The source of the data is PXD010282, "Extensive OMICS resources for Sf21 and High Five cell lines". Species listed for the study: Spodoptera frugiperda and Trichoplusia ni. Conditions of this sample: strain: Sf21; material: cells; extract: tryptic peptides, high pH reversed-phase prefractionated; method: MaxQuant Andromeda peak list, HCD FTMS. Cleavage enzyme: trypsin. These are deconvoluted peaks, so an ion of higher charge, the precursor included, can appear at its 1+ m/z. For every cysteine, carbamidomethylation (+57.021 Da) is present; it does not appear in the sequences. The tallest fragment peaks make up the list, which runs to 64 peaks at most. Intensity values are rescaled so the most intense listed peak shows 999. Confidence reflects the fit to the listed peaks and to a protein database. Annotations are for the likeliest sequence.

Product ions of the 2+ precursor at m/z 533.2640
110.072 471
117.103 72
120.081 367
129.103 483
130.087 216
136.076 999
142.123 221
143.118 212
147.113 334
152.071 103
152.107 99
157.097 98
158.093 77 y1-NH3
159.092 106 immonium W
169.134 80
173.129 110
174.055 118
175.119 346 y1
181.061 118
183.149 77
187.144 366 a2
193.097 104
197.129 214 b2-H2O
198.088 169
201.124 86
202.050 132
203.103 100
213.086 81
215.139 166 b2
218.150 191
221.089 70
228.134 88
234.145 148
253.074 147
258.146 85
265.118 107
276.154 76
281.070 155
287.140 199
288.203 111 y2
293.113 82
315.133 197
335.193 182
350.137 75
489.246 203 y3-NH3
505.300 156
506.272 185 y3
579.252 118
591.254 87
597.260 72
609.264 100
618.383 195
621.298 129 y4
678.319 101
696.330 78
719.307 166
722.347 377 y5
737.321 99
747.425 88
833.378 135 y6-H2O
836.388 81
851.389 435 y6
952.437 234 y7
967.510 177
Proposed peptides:
#1 LTETDW(diox)LR	90%
Precursor mass error: -0.4 ppm | Explained intensity: 27% | Cleavages seen: 7 of 7 | Residues the ladder does not order: none